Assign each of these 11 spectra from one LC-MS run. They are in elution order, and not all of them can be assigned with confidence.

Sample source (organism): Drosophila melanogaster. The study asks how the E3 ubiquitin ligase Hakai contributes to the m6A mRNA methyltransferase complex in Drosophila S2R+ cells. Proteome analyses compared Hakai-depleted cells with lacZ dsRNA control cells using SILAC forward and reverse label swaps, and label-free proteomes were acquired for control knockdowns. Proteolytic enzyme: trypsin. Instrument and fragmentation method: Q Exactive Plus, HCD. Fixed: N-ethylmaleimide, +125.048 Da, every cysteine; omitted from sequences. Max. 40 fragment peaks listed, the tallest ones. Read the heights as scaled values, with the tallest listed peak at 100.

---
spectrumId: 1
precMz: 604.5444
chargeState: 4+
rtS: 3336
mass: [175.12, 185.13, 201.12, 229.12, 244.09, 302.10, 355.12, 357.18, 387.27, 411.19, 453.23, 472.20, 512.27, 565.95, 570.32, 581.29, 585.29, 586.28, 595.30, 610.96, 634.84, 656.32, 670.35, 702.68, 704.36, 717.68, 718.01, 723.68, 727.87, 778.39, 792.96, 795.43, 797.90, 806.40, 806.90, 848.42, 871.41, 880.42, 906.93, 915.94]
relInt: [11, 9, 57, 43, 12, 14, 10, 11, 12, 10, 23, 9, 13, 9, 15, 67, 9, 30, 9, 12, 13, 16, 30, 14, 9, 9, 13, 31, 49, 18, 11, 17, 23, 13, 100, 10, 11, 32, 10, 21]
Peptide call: VEQDLAM(+15.99)GTDAEGEK(+8.01)IK(+8.01)DHMR(+10.01), 99%
Molecular formula: C79[13C]18H161N21[15N]8O37S2 | Cleavages seen: 14 of 20
Identified fragments: 185.13 -> y1 | 201.12 -> a2 | 229.12 -> b2 | 244.09 -> int. QD | 357.18 -> b3 | 453.23 -> y3 | 472.20 -> b4 | 570.32 -> y9²⁺ | 585.29 -> b5 | 610.96 -> y16³⁺ | 634.84 -> y10²⁺ | 656.32 -> b6 | 670.35 -> y11²⁺ | 704.36 -> y5 | 727.87 -> y12²⁺ | 778.39 -> y13²⁺ | 797.90 -> y14-H2O²⁺ | 806.90 -> y14²⁺ | 848.42 -> y15-CH4SO²⁺ | 871.41 -> y15-H2O²⁺ | 880.42 -> y15²⁺ | 906.93 -> y16-H2O²⁺ | 915.94 -> y16²⁺

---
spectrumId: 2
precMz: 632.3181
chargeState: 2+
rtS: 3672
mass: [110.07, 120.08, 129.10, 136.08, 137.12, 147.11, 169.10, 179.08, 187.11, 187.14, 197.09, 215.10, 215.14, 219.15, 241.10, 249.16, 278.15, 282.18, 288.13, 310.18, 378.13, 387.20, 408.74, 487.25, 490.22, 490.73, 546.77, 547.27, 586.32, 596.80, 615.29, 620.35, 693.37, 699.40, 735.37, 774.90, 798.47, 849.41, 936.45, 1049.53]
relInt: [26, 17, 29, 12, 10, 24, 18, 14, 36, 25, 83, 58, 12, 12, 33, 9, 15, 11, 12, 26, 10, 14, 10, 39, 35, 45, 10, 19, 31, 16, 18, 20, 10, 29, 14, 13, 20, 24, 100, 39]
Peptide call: (+42.01)-ATISNDGATIMK, 75%
Identified fragments: 129.10 -> y1-H2O | 147.11 -> y1 | 187.11 -> a2 | 187.14 -> int. TI-CO | 197.09 -> b2-H2O | 215.10 -> b2 | 215.14 -> int. TI | 278.15 -> y2 | 310.18 -> b3-H2O | 620.35 -> y6 | 735.37 -> y7 | 849.41 -> y8 | 936.45 -> y9 | 1049.53 -> y10

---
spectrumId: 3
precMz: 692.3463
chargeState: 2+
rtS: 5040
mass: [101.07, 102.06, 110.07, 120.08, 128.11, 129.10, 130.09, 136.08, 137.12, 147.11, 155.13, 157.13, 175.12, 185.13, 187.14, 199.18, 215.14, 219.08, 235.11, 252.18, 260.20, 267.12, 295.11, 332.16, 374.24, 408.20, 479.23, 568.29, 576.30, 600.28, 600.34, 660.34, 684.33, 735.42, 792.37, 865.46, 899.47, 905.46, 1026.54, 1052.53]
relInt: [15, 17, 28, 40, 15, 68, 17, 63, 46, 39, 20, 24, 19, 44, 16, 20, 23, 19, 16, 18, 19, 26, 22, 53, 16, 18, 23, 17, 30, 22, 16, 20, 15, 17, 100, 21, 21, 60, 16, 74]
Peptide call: LAM(+15.99)FLTDSN(+0.98)NIK, 90% / LAM(+15.99)FLTDSNN(+0.98)IK, 5%
Molecular formula: C60H98N14O21S | Cleavages seen: 8 of 11
Identified fragments, assuming the first: 120.08 -> immonium F | 129.10 -> y1-H2O | 130.09 -> y1-NH3 | 147.11 -> y1 | 157.13 -> a2 | 185.13 -> b2 | 187.14 -> int. LT-CO | 215.14 -> int. LT | 219.08 -> int. AM(+15.99) | 260.20 -> y2 | 267.12 -> int. M(+15.99)F-CO | 295.11 -> int. M(+15.99)F | 332.16 -> b3 | 374.24 -> y3 | 408.20 -> int. M(+15.99)FL | 479.23 -> b4 | 568.29 -> y10-CH4SO²⁺ | 576.30 -> y5 | 600.28 -> y10²⁺ | 660.34 -> p-CH4SO²⁺ | 792.37 -> y7 | 905.46 -> y8 | 1052.53 -> y9

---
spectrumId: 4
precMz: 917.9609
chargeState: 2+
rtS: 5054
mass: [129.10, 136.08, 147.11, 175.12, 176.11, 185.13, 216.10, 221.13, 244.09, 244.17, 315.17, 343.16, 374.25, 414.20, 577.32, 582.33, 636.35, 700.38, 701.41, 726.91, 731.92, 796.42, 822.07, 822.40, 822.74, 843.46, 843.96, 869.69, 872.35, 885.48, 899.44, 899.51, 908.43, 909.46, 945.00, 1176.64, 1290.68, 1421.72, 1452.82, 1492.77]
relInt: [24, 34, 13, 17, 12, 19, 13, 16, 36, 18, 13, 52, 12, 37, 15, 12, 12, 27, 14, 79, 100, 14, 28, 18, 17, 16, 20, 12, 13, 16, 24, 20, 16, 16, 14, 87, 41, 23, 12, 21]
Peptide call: NQ(+0.98)VAMNPTQTIFDAKR, 70% / N(+0.98)QVAMNPTQTIFDAKR, 30%
Identified fragments, assuming the first: 175.12 -> y1 | 216.10 -> a2 | 244.09 -> b2 | 315.17 -> a3 | 343.16 -> b3 | 374.25 -> y3 | 414.20 -> b4 | 636.35 -> y5 | 796.42 -> y14²⁺ | 1176.64 -> y10 | 1290.68 -> y11 | 1421.72 -> y12 | 1492.77 -> y13

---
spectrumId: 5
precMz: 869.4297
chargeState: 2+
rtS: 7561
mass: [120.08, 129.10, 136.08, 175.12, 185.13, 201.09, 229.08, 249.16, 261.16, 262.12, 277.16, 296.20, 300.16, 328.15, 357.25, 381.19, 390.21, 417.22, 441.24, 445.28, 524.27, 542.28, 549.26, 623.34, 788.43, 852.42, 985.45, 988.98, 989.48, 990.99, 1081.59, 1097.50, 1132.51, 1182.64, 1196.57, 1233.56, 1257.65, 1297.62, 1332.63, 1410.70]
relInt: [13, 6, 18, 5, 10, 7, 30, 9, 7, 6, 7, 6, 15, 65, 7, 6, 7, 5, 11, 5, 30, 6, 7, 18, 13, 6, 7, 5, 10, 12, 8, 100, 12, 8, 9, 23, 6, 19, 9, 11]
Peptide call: (+42.01)-DAVITVPAYFNDSQR, 80%
Identified fragments: 120.08 -> immonium F | 136.08 -> immonium Y | 175.12 -> y1 | 201.09 -> a2 | 229.08 -> b2 | 262.12 -> int. FN | 300.16 -> a3 | 328.15 -> b3 | 390.21 -> y3 | 441.24 -> b4 | 524.27 -> b5-H2O | 542.28 -> b5 | 549.26 -> y9²⁺ | 623.34 -> b6-H2O | 1097.50 -> y9 | 1196.57 -> y10 | 1297.62 -> y11 | 1410.70 -> y12

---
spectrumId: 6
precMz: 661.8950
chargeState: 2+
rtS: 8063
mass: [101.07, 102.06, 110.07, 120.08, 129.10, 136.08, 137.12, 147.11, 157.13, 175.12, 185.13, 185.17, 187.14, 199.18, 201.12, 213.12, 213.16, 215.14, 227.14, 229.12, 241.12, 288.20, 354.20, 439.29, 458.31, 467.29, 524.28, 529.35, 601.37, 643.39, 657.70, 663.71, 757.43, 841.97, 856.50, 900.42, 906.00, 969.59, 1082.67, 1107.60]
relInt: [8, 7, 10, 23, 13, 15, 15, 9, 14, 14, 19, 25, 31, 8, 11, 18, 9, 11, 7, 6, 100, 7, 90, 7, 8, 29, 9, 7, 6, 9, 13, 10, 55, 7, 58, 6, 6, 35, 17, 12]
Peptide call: (+26.02)-VDILVNNAGILR, 85%
Cleavages seen: 9 of 11
Identified fragments: 175.12 -> y1 | 185.17 -> int. LV-CO | 201.12 -> int. DI-CO | 213.12 -> a2 | 213.16 -> int. LV | 229.12 -> int. DI | 241.12 -> b2 | 288.20 -> y2 | 354.20 -> b3 | 439.29 -> a4 | 458.31 -> y4 | 467.29 -> b4 | 529.35 -> y5 | 643.39 -> y6 | 757.43 -> y7 | 856.50 -> y8 | 969.59 -> y9 | 1082.67 -> y10

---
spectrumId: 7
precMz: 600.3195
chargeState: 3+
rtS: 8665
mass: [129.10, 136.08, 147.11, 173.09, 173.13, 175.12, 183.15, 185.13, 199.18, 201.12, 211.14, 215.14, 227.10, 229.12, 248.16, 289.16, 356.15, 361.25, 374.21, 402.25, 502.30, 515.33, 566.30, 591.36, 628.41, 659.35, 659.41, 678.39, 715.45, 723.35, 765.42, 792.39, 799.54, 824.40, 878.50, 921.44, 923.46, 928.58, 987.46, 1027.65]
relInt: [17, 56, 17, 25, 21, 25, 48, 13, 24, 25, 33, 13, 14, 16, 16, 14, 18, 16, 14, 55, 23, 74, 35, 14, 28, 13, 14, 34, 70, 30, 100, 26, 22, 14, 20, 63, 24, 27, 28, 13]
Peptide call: (+42.01)-KTFFPEEISSMVLTK, 60%
Identified fragments: 129.10 -> y1-H2O | 147.11 -> y1 | 248.16 -> y2 | 356.15 -> int. PEE | 361.25 -> y3 | 374.21 -> y7-H2O²⁺ | 566.30 -> b4 | 591.36 -> y5 | 678.39 -> y6 | 765.42 -> y7 | 792.39 -> b6 | 878.50 -> y8 | 921.44 -> b7

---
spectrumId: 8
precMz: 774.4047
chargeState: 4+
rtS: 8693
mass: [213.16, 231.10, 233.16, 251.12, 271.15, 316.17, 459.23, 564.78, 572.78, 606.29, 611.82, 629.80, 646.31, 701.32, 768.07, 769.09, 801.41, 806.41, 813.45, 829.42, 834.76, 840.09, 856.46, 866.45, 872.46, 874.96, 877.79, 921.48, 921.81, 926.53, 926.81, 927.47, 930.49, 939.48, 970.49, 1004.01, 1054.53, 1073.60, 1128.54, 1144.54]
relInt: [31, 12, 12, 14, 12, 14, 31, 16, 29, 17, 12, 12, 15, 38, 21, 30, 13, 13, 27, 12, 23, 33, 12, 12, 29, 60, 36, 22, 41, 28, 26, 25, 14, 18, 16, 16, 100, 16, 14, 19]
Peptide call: LAMFLTDSNNIKEVLLFPAM(+15.99)KPEDANR isolated at M+1, 85%
Molecular formula: C137H221N35O42S2 | Cleavages seen: 10 of 26
Identified fragments: 316.17 -> b3 | 572.78 -> y10²⁺ | 646.31 -> y11²⁺ | 701.32 -> y6 | 768.07 -> y20³⁺ | 806.41 -> y21³⁺ | 829.42 -> y7 | 840.09 -> y22³⁺ | 877.79 -> y23³⁺ | 926.81 -> y24³⁺ | 970.49 -> y25³⁺ | 1144.54 -> y10

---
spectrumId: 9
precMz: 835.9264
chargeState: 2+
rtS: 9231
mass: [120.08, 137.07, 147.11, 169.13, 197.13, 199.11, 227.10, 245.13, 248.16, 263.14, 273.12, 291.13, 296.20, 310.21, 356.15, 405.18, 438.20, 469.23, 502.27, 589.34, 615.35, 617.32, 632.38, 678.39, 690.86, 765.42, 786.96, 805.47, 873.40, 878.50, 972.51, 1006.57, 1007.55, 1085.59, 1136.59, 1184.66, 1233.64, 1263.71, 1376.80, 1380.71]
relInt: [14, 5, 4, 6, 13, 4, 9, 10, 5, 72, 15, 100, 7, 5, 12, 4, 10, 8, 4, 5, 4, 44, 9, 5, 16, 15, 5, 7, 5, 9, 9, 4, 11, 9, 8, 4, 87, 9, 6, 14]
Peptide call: (+42.01)-TFFPEEISSMVLTK, 70%
Identified fragments: 120.08 -> immonium F | 147.11 -> y1 | 199.11 -> int. PE-CO | 227.10 -> int. PE | 245.13 -> int. FP | 248.16 -> y2 | 263.14 -> a2 | 273.12 -> b2-H2O | 291.13 -> b2 | 356.15 -> int. PEE | 405.18 -> int. SSMV | 438.20 -> b3 | 469.23 -> int. PEEI | 617.32 -> y11²⁺ | 678.39 -> y6 | 690.86 -> y12²⁺ | 765.42 -> y7 | 878.50 -> y8 | 1007.55 -> y9 | 1136.59 -> y10 | 1233.64 -> y11 | 1380.71 -> y12

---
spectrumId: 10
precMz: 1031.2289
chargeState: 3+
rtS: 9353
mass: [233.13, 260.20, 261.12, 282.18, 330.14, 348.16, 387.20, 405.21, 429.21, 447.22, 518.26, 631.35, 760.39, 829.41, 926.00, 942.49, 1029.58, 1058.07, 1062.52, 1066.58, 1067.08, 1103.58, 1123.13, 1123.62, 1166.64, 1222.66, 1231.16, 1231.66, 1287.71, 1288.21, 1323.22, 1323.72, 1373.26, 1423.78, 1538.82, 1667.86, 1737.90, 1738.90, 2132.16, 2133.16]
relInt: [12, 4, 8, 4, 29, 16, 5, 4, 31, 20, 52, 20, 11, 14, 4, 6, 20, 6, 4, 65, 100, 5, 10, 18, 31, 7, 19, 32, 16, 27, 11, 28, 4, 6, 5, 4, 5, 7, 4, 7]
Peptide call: (+42.01)-AFSVALESIPLALAENSGLHPIETLSELK, 90%
Molecular formula: C140H227N33O45 | Cleavages seen: 14 of 28
Identified fragments: 233.13 -> a2 | 260.20 -> y2 | 261.12 -> b2 | 282.18 -> int. PLA | 330.14 -> b3-H2O | 348.16 -> b3 | 405.21 -> int. FSVA | 429.21 -> b4-H2O | 447.22 -> b4 | 518.26 -> b5 | 631.35 -> b6 | 760.39 -> b7 | 829.41 -> b8-H2O | 926.00 -> y17²⁺ | 942.49 -> b9-H2O | 1029.58 -> y9 | 1058.07 -> y20-NH3²⁺ | 1066.58 -> y20²⁺ | 1067.08 -> y20²⁺ isotope | 1123.13 -> y21²⁺ | 1123.62 -> y21²⁺ isotope | 1166.64 -> y10 | 1222.66 -> y23-NH3²⁺ | 1231.16 -> y23²⁺ | 1231.66 -> y23²⁺ isotope | 1287.71 -> y24²⁺ | 1288.21 -> y24²⁺ isotope | 1323.22 -> y25²⁺ | 1323.72 -> y25²⁺ isotope | 1423.78 -> y13 | 1737.90 -> y16 | 1738.90 -> b17-NH3 | 2132.16 -> y20 | 2133.16 -> y20 isotope

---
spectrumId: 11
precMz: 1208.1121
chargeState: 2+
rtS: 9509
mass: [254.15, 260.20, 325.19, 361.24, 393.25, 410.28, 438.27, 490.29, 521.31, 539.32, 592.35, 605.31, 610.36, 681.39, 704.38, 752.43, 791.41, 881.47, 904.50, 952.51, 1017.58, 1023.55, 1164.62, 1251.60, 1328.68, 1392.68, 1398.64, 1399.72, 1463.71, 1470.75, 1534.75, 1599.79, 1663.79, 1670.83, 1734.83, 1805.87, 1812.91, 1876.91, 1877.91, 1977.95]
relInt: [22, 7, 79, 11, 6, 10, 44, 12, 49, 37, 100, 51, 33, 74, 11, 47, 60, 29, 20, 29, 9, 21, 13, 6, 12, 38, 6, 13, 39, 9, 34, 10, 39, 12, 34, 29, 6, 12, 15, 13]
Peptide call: (+26.02)-INALTAAAEAACM(+15.99)ILSVDETIK, 90%
Cleavages seen: 19 of 21
Identified fragments: 254.15 -> b2 | 260.20 -> y2 | 325.19 -> b3 | 361.24 -> y3 | 410.28 -> a4 | 438.27 -> b4 | 490.29 -> y4 | 521.31 -> b5-H2O | 539.32 -> b5 | 592.35 -> b6-H2O | 605.31 -> y5 | 610.36 -> b6 | 681.39 -> b7 | 704.38 -> y6 | 752.43 -> b8 | 791.41 -> y7 | 881.47 -> b9 | 904.50 -> y8 | 952.51 -> b10 | 1017.58 -> y9 | 1023.55 -> b11 | 1164.62 -> y10 | 1251.60 -> b12 | 1328.68 -> y11-CH4SO | 1392.68 -> y11 | 1398.64 -> b13 | 1399.72 -> y12-CH4SO | 1463.71 -> y12 | 1470.75 -> y13-CH4SO | 1534.75 -> y13 | 1599.79 -> y14-CH4SO | 1663.79 -> y14 | 1670.83 -> y15-CH4SO | 1734.83 -> y15 | 1805.87 -> y16 | 1812.91 -> y17-CH4SO | 1876.91 -> y17 | 1877.91 -> y17 isotope | 1977.95 -> y18